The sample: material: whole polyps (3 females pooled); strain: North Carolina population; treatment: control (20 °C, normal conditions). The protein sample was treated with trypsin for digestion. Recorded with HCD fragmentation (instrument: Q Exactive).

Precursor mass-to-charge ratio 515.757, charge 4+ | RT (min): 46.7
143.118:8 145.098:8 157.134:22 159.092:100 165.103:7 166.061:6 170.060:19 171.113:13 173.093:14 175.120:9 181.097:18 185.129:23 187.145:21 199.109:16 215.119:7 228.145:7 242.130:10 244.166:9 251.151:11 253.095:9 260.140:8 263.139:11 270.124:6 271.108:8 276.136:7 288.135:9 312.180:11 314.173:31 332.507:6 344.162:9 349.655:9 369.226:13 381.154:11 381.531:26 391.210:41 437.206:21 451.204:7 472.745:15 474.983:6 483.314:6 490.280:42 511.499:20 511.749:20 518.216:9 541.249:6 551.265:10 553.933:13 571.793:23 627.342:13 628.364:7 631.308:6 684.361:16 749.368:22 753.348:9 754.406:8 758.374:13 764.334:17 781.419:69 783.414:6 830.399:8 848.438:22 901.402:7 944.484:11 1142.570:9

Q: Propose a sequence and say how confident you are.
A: WTIHQDHPTYPGHARPF
Est. probability: 99%
Runners-up: none in contention

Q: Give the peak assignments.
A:
immonium W	159.09
internal-PT-CO	171.11
internal-PT-H2O	181.10
internal-PT	199.11
internal-AR	228.15
internal-IH	251.15
internal-DH	253.10
a2	260.14
y2	263.14
b2-H2O	270.12
b2	288.14
y5++	314.17
internal-HQD	381.15
y10+++	381.53
y7++	391.21
b7-NH3++	451.20
y8++	472.75
y4	490.28
p-NH3++++	511.50
p-NH3++++ 13C	511.75
internal-HQDH	518.22
y14+++	553.93
y10++	571.79
y5	627.34
y6	684.36
y13-NH3++	753.35
b6-NH3	764.33
y7	781.42
y14++	830.40
b7-NH3	901.40
y8	944.48
y10	1142.57

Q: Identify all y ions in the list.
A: y2, y4, y5, y6, y7, y8, y10 and y14.

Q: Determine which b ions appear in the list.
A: b2.

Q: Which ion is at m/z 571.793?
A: At m/z 571.793: y10++, corresponding to the last 10 residues (PTYPGHARPF), charge 2+.

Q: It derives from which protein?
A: Amidohydrolase 3 domain-containing protein (NEMVEDRAFT_v1g202708, A7RVE1), residues 448 to 464; it is shared, with other genes numbering 3.